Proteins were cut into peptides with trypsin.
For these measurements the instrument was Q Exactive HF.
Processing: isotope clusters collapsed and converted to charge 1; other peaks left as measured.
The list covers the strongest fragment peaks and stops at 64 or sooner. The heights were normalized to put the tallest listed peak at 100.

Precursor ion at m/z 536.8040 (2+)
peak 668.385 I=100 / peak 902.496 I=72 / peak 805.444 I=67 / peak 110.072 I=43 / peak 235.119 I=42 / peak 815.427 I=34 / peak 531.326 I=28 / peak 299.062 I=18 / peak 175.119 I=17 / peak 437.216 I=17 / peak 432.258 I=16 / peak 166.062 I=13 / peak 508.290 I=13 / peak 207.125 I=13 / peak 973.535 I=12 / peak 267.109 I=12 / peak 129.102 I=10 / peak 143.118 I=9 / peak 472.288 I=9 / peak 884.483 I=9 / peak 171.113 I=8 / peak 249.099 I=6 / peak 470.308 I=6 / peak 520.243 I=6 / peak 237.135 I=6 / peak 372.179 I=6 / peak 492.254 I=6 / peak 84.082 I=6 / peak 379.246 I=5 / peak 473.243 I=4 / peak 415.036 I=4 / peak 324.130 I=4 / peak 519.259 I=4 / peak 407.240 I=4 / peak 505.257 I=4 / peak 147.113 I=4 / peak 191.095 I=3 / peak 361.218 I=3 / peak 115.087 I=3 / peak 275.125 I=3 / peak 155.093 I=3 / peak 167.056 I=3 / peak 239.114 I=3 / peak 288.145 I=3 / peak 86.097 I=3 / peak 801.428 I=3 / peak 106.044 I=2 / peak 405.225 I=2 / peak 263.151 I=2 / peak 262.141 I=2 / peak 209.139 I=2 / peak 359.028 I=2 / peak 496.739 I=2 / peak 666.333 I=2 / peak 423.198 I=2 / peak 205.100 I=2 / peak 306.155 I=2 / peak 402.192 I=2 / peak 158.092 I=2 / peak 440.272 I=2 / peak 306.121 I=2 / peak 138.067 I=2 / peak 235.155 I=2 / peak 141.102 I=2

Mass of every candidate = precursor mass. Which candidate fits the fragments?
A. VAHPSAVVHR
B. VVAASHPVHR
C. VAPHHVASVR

(C)
Tally of matched b and y ions: 7 for A, 3 for B and 10 for C.

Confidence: 0.99
Peak identities:
668.385 y6
902.496 y8
805.444 y7
110.072 imm(H)
235.119 int. PH
531.326 y5
175.119 y1
432.258 y4
207.125 int. PH-CO
973.535 y9
143.118 a2
884.483 y8-H2O
171.113 b2
237.135 int. HV
372.179 int. PHH
361.218 y3
275.125 int. HH
405.225 b4
209.139 int. HV-CO
306.155 int. APH
158.092 y1-NH3